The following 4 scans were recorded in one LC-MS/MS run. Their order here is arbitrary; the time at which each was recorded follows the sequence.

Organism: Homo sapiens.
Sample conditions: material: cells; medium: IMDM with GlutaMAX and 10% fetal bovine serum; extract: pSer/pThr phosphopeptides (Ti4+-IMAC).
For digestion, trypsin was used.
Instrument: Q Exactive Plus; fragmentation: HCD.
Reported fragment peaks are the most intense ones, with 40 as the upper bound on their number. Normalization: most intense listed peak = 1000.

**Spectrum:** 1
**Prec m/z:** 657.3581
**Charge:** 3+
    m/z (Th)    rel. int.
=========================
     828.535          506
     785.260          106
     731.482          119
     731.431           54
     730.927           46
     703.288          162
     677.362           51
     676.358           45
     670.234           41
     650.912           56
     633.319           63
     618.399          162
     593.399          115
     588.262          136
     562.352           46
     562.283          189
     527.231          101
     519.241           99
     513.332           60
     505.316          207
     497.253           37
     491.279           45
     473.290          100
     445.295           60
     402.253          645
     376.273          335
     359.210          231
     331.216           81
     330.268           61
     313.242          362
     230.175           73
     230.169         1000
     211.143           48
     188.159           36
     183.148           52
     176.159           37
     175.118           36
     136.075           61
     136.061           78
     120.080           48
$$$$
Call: [+229.1629]-EC[+47.9847]C[+57.0215]DK[+229.1629]PLLEK[+229.1629], 90%
Matched peaks: 230.17 = tag ion | 331.22 = a1 | 359.21 = b1 | 376.27 = y1 | 505.32 = y2 | 593.40 = y6 2+ | 618.40 = y3 | 633.32 = int C[+57.0215]DK[+229.1629] | 650.91 = y7 2+ | 670.23 = b3 | 730.93 = y8 2+ | 731.43 = y8 2+ iso1 | 731.48 = y4 | 785.26 = b4 | 828.54 = y5
RT: 93.5 min

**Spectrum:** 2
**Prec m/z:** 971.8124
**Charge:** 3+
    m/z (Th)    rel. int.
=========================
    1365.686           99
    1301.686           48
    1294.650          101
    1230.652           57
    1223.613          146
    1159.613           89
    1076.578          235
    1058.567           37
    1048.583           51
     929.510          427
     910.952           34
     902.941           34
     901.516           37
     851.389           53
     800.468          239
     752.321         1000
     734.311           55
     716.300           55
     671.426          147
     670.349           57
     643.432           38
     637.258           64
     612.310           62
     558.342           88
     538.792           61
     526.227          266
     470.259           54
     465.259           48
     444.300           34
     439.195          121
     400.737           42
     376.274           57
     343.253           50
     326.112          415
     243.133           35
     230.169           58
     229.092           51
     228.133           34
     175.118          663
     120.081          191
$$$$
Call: [+229.1629]-LTNLEEFM[+15.9949]AANNNLELVPESLC[+47.9847]R, 90%
Matched peaks: 120.08 = immonium F | 175.12 = y1 | 228.13 = int NL | 229.09 = int NN | 230.17 = tag ion | 243.13 = int LE | 326.11 = y2 | 343.25 = b1 | 439.20 = y3 | 444.30 = b2 | 470.26 = int NLEL | 526.23 = y4 | 558.34 = b3 | 637.26 = y5-H2O | 643.43 = a4 | 671.43 = b4 | 734.31 = y6-H2O | 752.32 = y6 | 800.47 = b5 | 851.39 = y7 | 901.52 = a6 | 929.51 = b6 | 1048.58 = a7 | 1058.57 = b7-H2O | 1076.58 = b7 | 1159.61 = b8-CH4SO | 1223.61 = b8 | 1230.65 = b9-CH4SO | 1294.65 = b9 | 1301.69 = b10-CH4SO | 1365.69 = b10
RT: 140.3 min

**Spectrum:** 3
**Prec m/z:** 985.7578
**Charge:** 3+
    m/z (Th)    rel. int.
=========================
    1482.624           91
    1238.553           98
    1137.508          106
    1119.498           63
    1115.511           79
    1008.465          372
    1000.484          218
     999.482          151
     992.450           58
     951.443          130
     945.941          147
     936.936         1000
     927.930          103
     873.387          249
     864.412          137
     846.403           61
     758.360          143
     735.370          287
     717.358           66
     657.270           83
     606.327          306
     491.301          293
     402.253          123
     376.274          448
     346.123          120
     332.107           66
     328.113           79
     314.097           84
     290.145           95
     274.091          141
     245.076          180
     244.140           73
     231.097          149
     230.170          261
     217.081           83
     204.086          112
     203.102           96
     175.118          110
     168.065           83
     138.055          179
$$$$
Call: TEDESLVENNDNIDETEGSEEDDK[+229.1629], 99%
Matched peaks: 203.10 = a2 | 217.08 = int ES | 230.17 = tag ion | 231.10 = b2 | 245.08 = int ED | 314.10 = int DES-H2O | 328.11 = b3-H2O | 332.11 = int DES | 346.12 = b3 | 376.27 = y1 | 491.30 = y2 | 606.33 = y3 | 657.27 = b6-H2O | 717.36 = y4-H2O | 735.37 = y4 | 846.40 = y5-H2O | 864.41 = y5 | 951.44 = y6 | 1008.47 = y7 | 1119.50 = y8-H2O | 1137.51 = y8 | 1238.55 = y9 | 1482.62 = y11
RT: 72.8 min

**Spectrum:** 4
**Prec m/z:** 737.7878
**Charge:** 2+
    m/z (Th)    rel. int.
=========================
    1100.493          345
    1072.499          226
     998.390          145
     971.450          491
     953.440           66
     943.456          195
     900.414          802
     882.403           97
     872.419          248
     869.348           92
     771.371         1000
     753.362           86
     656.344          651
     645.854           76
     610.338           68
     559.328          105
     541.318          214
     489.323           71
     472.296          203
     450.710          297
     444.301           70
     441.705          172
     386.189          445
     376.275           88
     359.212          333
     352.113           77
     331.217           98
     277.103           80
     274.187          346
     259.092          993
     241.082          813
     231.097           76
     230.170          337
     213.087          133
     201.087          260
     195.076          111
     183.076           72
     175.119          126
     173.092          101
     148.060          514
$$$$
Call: [+229.1629]-EIS[+79.9663]DDEAEEE, 99%
Matched peaks: 148.06 = y1 | 173.09 = int EA-CO | 183.08 = int EA-H2O | 201.09 = int EA | 230.17 = tag ion | 259.09 = y2-H2O | 277.10 = y2 | 331.22 = a1 | 359.21 = b1 | 444.30 = a2 | 472.30 = b2 | 541.32 = b3-H3PO4 | 656.34 = b4-H3PO4 | 771.37 = b5-H3PO4 | 869.35 = b5 | 900.41 = b6-H3PO4 | 971.45 = b7-H3PO4 | 998.39 = b6 | 1100.49 = b8-H3PO4
RT: 75.5 min